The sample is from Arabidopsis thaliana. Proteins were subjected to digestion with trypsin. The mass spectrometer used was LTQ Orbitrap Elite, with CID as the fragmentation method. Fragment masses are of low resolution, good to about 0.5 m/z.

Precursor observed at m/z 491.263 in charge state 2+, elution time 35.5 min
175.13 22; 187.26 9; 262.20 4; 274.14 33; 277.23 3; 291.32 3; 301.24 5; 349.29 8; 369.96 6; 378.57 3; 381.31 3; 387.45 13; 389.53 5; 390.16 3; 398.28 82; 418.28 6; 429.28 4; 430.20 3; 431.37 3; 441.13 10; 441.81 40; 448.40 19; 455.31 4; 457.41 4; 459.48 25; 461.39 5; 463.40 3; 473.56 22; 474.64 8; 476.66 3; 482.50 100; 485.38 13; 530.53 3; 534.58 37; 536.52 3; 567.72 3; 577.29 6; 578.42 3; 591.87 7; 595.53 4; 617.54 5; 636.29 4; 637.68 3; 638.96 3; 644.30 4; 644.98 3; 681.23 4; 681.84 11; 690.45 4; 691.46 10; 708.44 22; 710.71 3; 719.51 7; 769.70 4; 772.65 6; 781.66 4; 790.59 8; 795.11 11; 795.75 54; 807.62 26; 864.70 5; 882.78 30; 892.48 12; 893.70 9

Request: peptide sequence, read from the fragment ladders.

Precursor m/z 491.263, charge 2+, neutral mass 980.511 Da.

The y-ion series, read from the C-terminus, with a start of 19.018 (water plus a proton):
y1 175.13: +156.11 = R
y2 274.14: +99.01 = V
y3 387.45: +113.31 = L/I
y4 534.58: +147.13 = F
y6 795.75: +261.17 = a mass that would fit C(+57.02) + T, or F + N, or M(+15.99) + N
y7 882.78: +87.03 = S
From: last y ion; to: whole peptide (MH+); difference: 98.74 = V

Beginning at a proton (1.007), read the b ions from the N-terminus:
b? 187.26: +186.25 = a mass that would fit W, or A + D, or E + G, or S + V
b? 301.24: +113.98 = N
b? 448.40: +147.16 = possibly F, or M(+15.99)
b? 595.53: +147.13 = F
b? 708.44: +112.91 = L/I
b? 807.62: +99.18 = V
Gap from the last b ion to MH+ - H2O: 155.89 = R

These singly charged ions give only part of the sequence: VSN[147.16 Da]FLVR. Read L as L or I.

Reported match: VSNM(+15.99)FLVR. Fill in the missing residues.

The gap of 147.16 is M(+15.99), calculated 147.035.
Whole peptide: calculated 980.511 Da, measured 980.511.

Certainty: high
Marked peaks:
mz,ion
175.13,y1
187.26,b2
274.14,y2
301.24,b3
387.45,y3
398.28,y6++
441.81,y7++
448.40,b4
482.50,p-H2O++
534.58,y4
595.53,b5
690.45,b6-H2O
691.46,b6-NH3
708.44,b6
790.59,b7-NH3
795.75,y6
807.62,b7
864.70,y7-H2O
882.78,y7